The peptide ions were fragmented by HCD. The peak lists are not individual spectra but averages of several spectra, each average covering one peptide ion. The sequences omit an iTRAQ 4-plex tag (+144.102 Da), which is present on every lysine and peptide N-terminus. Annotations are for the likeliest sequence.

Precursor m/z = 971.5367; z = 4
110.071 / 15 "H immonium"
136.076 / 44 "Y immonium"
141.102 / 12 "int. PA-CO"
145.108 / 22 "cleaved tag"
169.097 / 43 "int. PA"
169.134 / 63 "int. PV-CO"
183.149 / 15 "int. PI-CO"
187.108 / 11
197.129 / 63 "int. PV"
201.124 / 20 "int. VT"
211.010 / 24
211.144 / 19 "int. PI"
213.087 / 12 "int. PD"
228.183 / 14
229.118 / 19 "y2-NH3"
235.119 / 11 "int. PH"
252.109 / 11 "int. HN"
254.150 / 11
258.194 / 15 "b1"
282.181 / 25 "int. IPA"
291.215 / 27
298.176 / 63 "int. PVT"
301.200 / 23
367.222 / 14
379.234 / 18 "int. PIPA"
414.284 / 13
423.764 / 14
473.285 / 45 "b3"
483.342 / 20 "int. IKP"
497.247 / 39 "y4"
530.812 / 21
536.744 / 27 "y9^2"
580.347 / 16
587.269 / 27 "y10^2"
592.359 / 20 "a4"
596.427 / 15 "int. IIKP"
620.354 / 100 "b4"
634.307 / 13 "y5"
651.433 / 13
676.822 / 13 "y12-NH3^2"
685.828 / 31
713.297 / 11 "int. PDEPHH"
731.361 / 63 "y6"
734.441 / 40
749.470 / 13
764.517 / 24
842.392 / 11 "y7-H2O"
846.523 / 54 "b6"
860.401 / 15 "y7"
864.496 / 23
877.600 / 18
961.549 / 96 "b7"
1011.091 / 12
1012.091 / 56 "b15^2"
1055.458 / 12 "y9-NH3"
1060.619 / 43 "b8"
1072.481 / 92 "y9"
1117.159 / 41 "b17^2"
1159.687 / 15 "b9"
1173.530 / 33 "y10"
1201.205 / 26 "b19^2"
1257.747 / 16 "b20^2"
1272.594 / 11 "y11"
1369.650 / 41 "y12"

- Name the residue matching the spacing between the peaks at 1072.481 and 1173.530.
  The spacing of 101.049 matches threonine (T), whose residue mass is 101.048.

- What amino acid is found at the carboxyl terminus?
  Leucine or isoleucine, i.e. L/I.

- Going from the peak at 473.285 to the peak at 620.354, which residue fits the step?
  The gap equals 147.069 and corresponds to phenylalanine (F), which has a residue mass of 147.068.

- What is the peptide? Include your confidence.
  ISQFLIDVVDSYIIKPIPALPVTPDEPHHNNI
Posterior probability: 99%
Also possible: none in contention